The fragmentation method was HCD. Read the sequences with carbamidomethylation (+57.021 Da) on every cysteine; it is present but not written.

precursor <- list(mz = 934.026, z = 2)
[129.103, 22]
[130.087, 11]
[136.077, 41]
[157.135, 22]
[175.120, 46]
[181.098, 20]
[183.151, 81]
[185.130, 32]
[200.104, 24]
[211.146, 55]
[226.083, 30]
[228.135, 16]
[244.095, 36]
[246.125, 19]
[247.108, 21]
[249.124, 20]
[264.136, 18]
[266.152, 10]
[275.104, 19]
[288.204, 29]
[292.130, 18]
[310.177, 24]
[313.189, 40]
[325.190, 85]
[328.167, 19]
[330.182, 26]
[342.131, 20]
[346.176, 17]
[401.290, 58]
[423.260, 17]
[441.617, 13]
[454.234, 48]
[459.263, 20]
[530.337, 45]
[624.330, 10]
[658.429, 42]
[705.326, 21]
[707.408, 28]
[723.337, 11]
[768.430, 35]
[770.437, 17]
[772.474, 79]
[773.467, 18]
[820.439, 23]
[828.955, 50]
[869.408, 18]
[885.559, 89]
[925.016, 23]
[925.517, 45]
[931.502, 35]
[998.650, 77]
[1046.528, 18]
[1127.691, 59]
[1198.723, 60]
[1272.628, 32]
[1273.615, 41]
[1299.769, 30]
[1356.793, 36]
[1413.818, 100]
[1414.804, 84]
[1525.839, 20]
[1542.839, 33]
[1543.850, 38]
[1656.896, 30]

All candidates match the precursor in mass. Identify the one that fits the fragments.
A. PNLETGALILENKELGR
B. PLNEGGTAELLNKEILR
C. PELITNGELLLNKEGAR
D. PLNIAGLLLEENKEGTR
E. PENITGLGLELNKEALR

The answer is B, PLNEGGTAELLNKEILR.

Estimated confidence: confident
What each peak is:
175.120: y1
183.151: a2
211.146: b2
226.083: int(NE-H2O)
228.135: int(LN)
244.095: int(NE)
288.204: y2
325.190: b3
401.290: y3
454.234: b4
530.337: y4
658.429: y5
707.408: y13++
723.337: b8-NH3
772.474: y6
820.439: y15-NH3++
828.955: y15++
869.408: b9
885.559: y7
925.016: p-H2O++
925.517: p-NH3++
998.650: y8
1127.691: y9
1198.723: y10
1299.769: y11
1356.793: y12
1413.818: y13
1525.839: y14-NH3
1542.839: y14
1543.850: y14 isotope
1656.896: y15